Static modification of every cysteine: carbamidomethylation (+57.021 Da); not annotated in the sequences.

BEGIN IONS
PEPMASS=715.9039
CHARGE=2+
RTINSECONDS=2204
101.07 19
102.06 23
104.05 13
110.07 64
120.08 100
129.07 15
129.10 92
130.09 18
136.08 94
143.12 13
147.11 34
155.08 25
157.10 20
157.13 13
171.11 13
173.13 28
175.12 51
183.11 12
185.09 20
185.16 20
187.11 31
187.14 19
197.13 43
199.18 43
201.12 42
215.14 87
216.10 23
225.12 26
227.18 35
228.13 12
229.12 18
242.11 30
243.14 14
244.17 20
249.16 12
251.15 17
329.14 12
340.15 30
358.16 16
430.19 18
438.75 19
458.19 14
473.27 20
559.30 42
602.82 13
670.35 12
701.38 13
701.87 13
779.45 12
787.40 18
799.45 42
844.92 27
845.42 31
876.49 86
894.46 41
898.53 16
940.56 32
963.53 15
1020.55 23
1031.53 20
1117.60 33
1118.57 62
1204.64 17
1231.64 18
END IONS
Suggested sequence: LLSPGSPSGSFLIR, probability 99%
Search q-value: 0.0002; Protein match: Tyrosine-protein kinase (PMEA_00004036, A0AAU9WI66); Protein positions: 148-161; Observed mass: 1429.793 Da; Residues whose order the peaks leave open: S8-I13
Assigned peaks: 175.12 -> y1 | 779.45 -> y7 | 876.49 -> y8 | 438.75 -> y8++ | 963.53 -> y9 | 1020.55 -> y10 | 1117.60 -> y11 | 559.30 -> y11++ | 1204.64 -> y12 | 602.82 -> y12++ | 227.18 -> b2 | 473.27 -> y9-H2O++ | 199.18 -> a2 | 242.11 -> int(SPG) | 329.14 -> int(SPGS) | 120.08 -> immonium F

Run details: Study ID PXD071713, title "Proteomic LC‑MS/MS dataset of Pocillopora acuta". The biological material was derived from Pocillopora acuta. Conditions of this sample: material: whole larvae (pool of 10); time: stage 4 settler. Cleaved with trypsin. Precursors were fragmented using HCD; instrument: Q Exactive HF.